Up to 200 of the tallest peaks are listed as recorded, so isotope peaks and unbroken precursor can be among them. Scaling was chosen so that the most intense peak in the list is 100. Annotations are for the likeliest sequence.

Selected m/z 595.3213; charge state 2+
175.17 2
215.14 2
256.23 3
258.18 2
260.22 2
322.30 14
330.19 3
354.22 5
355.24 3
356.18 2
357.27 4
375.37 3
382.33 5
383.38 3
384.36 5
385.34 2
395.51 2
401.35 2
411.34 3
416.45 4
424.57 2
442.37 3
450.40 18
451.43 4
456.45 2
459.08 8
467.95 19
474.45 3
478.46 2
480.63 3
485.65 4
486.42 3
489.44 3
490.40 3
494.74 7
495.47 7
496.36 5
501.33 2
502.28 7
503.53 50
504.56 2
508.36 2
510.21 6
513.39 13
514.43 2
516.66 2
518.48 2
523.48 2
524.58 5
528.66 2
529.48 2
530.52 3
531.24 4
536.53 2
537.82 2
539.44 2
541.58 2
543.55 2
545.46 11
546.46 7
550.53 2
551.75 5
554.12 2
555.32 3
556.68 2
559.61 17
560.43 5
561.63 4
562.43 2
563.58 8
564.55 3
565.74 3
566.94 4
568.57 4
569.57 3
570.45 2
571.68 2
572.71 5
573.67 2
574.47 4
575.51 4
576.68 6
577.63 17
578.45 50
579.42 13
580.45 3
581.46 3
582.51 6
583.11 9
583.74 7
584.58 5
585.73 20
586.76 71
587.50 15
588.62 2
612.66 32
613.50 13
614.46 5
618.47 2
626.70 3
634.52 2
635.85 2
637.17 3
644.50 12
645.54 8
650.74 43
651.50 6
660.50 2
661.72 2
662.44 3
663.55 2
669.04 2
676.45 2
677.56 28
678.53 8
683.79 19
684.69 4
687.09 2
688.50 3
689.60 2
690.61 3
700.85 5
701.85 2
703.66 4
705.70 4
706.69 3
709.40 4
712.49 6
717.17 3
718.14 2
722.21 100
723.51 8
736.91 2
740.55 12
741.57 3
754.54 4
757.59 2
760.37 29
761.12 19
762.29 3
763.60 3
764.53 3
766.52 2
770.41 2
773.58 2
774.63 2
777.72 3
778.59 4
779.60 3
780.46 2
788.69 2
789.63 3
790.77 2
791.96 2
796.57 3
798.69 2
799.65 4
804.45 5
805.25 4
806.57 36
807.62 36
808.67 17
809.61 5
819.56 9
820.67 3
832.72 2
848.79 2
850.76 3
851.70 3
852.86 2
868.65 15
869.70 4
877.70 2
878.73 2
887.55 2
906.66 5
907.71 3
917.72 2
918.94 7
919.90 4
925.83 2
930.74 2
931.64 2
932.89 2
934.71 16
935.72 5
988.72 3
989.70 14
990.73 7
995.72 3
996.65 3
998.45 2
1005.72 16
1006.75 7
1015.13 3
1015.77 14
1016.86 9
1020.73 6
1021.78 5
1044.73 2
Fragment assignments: [(322.30, "y(2) +FR"), (450.40, "y(3) +Q"), (578.45, "y(4) +Q"), (677.56, "y(5) +V"), (806.57, "y(6) +E"), (934.71, "y(7) +Q"), (467.95, "y(7)^2"), (1005.72, "y(8) +A"), (503.53, "y(8)^2"), (384.36, "b(4)"), (513.39, "b(5) +E"), (612.66, "b(6) +V"), (740.55, "b(7) +Q"), (868.65, "b(8) +Q"), (1015.77, "b(9) +F"), (495.47, "b(5)-H2O"), (723.51, "b(7)-NH3"), (586.76, "p-H2O^2"), (451.43, "y(3) M+1"), (514.43, "b(5) M+1"), (579.42, "y(4) M+1"), (613.50, "b(6) M+1"), (678.53, "y(5) M+1"), (741.57, "b(7) M+1"), (869.70, "b(8) M+1"), (935.72, "y(7) M+1"), (1006.75, "y(8) M+1"), (1016.86, "b(9) M+1")]
Candidate: ALAQEVQQFR
Assignment confidence: 0.99
Runners-up: none found
Mods: none
Formula: C52H84N16O16
Mass error: +2.5 ppm
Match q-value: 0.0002
Measured neutral mass: 1188.628 Da

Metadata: The sample analysed here came from Selaginella moellendorffii. Recorded for this sample: run type: fraction series; material: green tissue; extract: native protein extract, size exclusion chromatography; fraction: SEC fraction 06. The digestion used trypsin. Mass spectrometer: Orbitrap Fusion Lumos. Low-resolution MS/MS; allow 0.5 m/z on fragment masses.